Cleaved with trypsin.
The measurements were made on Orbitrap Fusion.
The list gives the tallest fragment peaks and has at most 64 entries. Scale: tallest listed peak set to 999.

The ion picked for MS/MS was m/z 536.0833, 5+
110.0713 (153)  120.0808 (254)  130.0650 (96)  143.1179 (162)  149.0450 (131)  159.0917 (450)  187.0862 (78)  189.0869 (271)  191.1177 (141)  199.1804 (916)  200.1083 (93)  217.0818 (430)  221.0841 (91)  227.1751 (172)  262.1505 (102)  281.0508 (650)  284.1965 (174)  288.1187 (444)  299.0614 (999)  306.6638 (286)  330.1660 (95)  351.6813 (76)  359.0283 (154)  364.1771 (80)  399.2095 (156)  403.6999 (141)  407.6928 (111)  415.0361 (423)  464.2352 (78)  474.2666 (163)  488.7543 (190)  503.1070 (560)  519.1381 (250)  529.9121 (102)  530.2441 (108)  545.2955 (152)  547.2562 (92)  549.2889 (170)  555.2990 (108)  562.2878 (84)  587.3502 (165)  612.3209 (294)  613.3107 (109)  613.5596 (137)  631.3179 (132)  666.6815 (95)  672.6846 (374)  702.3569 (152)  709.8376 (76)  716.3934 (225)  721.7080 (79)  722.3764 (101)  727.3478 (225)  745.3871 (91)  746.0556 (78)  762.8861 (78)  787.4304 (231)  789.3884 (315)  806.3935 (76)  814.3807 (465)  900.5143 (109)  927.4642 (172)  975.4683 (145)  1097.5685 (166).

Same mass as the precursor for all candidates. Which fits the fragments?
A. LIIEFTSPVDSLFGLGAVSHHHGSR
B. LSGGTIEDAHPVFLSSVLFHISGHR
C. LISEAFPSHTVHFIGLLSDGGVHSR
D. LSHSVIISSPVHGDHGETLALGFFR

LISEAFPSHTVHFIGLLSDGGVHSR, listed as C. The b and y ions that match come to 2 for A, 2 for B, 18 for C and 1 for D.

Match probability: 0.99
Peak identities: {"Imm-H": 110.0713, "Imm-F": 120.0808, "a(2)": 199.1804, "y(3)^2": 200.1083, "b(2)": 227.1751, "y(2)": 262.1505, "IGL internal": 284.1965, "SEA internal": 288.1187, "y(6)^2": 306.6638, "ISE internal": 330.1660, "y(7)^2": 364.1771, "y(3)": 399.2095, "y(8)^2": 407.6928, "y(9)^2": 464.2352, "y(11)^2": 549.2889, "y(5)": 555.2990, "y(6)": 612.3209, "y(19)^3": 672.6846, "y(20)^3": 721.7080, "y(7)": 727.3478, "y(21)^3": 745.3871, "y(8)": 814.3807, "y(9)": 927.4642, "y(11)": 1097.5685}
Likely also present: WDNTLWSAAEHFK, 3+, precursor 535.59. Ions: y(5) 631.3179, y(6) 702.3569, y(7) 789.3884, y(8) 975.4683